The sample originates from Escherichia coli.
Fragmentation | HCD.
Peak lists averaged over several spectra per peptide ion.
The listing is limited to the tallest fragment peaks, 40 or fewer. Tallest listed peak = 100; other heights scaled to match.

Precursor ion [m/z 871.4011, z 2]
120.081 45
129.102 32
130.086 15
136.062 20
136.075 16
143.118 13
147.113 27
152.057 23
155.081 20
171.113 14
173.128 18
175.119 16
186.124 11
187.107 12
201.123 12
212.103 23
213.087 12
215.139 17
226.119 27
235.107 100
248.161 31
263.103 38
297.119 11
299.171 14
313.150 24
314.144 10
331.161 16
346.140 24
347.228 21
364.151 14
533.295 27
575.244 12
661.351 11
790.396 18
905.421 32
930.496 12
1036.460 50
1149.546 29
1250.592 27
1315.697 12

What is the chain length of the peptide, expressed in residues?
Peptide length = 15 residues.

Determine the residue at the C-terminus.
K = lysine.

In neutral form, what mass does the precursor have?
By the relation M = (m/z − 1.00728) × 2, M is 1740.788 Da.

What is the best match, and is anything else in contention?
DFTQTLMDEQGEVTK
Confidence: 99%
Not ruled out: none

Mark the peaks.
235.107: a2, 1036.460: y9, 120.081: Imm-F, 263.103: b2, 905.421: y8, 129.102: y1-H2O, 248.161: y2, 1149.546: y10, 147.113: y1, 1250.592: y11, 533.295: y5, 313.150: internal TQT-H2O, 346.140: b3-H2O, 347.228: y3, 173.128: internal VT-CO, 790.396: y7, 215.139: internal TL, 331.161: internal TQT, 130.086: y1-NH3, 364.151: b3, 575.244: b5-H2O, 201.123: internal VT, 661.351: y6